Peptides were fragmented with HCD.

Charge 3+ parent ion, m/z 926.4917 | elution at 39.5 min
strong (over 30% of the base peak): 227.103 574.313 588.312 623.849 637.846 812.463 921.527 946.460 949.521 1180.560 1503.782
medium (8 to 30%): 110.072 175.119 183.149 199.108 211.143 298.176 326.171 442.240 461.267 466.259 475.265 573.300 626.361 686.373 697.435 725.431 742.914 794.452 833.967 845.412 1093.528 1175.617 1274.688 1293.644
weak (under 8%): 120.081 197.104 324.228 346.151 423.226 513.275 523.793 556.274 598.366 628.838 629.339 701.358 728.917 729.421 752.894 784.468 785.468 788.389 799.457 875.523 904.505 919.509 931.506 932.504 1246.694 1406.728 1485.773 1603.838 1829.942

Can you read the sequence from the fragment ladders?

The uncharged mass of the precursor at m/z 926.4917 (3+) is 2776.453 Da.

With water plus a proton (19.018) as the starting point, the y ladder from the C-terminus reads:
y1 175.119: +156.101 = R
y ion 573.300: +398.181 = residues not identified by this step
y ion 701.358: +128.058 = Q
y ion 788.389: +87.031 = S
y ion 845.412: +57.023 = G
y ion 946.460: +101.048 = T
y ion 1093.528: +147.068 = F
y ion 1180.560: +87.032 = S
y ion 1293.644: +113.084 = L/I
y ion 1406.728: +113.084 = L/I
y ion 1503.782: +97.054 = P
MH+ exceeds the last y ion by 1273.68, corresponding to residues not identified by this step

Take a proton (1.007) as the start and read the b series from the N-terminus:
b ion 442.240: +441.233 = residues not identified by this step
b ion 513.275: +71.035 = A
b ion 626.361: +113.086 = L/I
b ion 725.431: +99.070 = V
b ion 812.463: +87.032 = S
b ion 949.521: +137.058 = H
b ion 1175.617: +226.096 = maybe E + P; order not shown
b ion 1274.688: +99.071 = V

From these steps alone: <441.233>ALVSH<226.096>VPLLSFTGSQ<398.181>R. L is written for L/I.

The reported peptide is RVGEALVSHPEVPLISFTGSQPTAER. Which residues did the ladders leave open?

The gap of 441.233 is RVGE, calculated 441.234.
The gap of 226.096 is PE, calculated 226.095.
The gap of 398.181 is PTAE, calculated 398.180.
Total: 2776.451 Da calculated, 2776.453 Da from the precursor.

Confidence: 0.99
Assignments:
mz,ion
175.12,y1
573.30,y5
701.36,y6
788.39,y7
845.41,y8
946.46,y9
1093.53,y10
1180.56,y11
1293.64,y12
1406.73,y13
1503.78,y14
442.24,b4
513.28,b5
626.36,b6
725.43,b7
812.46,b8
949.52,b9
475.27,b9^2
523.79,b10^2
1175.62,b11
588.31,b11^2
1274.69,b12
637.85,b12^2
686.37,b13^2
742.91,b14^2
799.46,b15^2
556.27,y5-NH3
1485.77,y14-H2O
120.08,b2-NH3^2
794.45,b8-H2O
931.51,b9-H2O
932.50,b9-NH3
466.26,b9-H2O^2
628.84,b12-H2O^2
629.34,b12-NH3^2
833.97,b16-H2O^2
598.37,a6
697.44,a7
784.47,a8
921.53,a9
1246.69,a12
183.15,PL-CO internal
199.11,PT internal
211.14,PL internal
227.10,PE internal
324.23,PLI internal
326.17,PEV internal
423.23,PEVP internal
110.07,imm H